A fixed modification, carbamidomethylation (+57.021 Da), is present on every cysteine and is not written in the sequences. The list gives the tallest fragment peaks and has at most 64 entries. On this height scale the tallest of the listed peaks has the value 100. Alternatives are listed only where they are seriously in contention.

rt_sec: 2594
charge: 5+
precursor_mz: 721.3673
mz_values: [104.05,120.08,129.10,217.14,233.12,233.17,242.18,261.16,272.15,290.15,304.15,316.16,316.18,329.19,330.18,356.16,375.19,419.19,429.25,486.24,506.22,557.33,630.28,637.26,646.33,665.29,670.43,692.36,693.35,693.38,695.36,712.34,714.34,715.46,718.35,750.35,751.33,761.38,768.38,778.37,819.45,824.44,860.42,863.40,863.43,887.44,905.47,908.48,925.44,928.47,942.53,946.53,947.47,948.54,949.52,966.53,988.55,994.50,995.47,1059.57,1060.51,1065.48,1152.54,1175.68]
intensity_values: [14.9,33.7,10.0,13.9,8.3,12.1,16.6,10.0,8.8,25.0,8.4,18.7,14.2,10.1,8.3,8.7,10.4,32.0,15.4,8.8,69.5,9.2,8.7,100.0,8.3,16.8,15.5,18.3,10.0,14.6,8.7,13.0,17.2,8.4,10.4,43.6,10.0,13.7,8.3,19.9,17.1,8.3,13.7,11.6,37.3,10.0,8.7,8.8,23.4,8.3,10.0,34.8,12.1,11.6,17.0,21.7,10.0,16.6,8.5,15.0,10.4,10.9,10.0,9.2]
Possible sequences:
* LKPAFIKPYGTVTAANSSFLTDGASAMLIMSEDR: very likely
Mods: none | Chemical formula: C160H256N40O50S2 | Share of listed intensity explained: 39% | Cleavages seen: 9 of 33 | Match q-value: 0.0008 | Protein's organism: Mus musculus | Measured neutral mass: 3601.800 Da
Peak labels: 290.15 -> y2; 419.19 -> y3; 506.22 -> y4; 637.26 -> y5; 750.35 -> y6; 863.43 -> y7; 1152.54 -> y10; 242.18 -> b2; 670.43 -> b6; 988.55 -> b19-H2O 2+; 104.05 -> imm. M; 120.08 -> imm. F

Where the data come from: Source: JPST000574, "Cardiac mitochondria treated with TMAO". The sample is from Mus musculus. Cardiac mitochondrial fractions; SDS-PAGE lanes cut into 7 sections, in-gel trypsin digestion; nano-LC (ChromeXP C18 chip, trap and elute, 40 min gradient) coupled to TripleTOF 5600+ via nano-ESI, duplicate injections. Proteins were proteolysed with trypsin. The data come from TripleTOF 5600.